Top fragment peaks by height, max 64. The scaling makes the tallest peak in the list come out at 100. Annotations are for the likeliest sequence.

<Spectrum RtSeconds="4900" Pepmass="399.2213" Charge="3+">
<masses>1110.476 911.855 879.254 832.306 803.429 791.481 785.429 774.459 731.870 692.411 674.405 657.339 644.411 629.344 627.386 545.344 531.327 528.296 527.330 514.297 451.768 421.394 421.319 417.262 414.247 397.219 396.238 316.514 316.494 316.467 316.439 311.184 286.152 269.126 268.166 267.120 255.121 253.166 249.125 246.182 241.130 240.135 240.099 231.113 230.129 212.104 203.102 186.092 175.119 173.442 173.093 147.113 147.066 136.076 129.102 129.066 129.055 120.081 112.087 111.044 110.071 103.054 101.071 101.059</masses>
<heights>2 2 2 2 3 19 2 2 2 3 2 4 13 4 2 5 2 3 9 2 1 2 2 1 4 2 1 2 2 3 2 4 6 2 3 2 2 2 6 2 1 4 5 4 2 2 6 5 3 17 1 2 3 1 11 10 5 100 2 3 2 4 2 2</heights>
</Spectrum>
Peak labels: y2 = 246.182, y4 = 531.327, y5 = 644.411, y6 = 791.481, y4-NH3 = 514.297, y5-NH3 = 627.386, y6-NH3 = 774.459, b6-H2O = 803.429, a2 = 249.125, int. RE = 286.152, int. REK-H2O = 396.238, int. REK = 414.247, int. FLR = 417.262, int. LREK = 527.330, Imm-Q = 101.071, Imm-R-NH3 = 112.087, Imm-F = 120.081
Call: FEQFLREKV (high, 99%)
Modifications: none
Monoisotopic mass: 1194.6397 Da
Intensity explained: 53%
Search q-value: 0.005
Protein: Ribosomal protein eL22-like (RPL22L1, Q6P5R6)
Location: 34-42
Organism: Homo sapiens
Measured neutral mass: 1194.642 Da
Residues the ladder does not order: F1-Q3, R6-E7, K8-V9

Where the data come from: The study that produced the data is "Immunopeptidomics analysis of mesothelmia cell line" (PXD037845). Material from Homo sapiens was analysed. Cryomilled cells lysed in IGEPAL buffer; HLA-I complexes captured with W6/32 antibody, eluted with 10% acetic acid, RP-HPLC fractionated into 48 fractions concatenated to 10; nanoLC C18 Orbitrap Fusion DDA, HCD, no enzyme. No enzymatic digestion preceded the measurement of these peptides. The measurements were made on Orbitrap Fusion.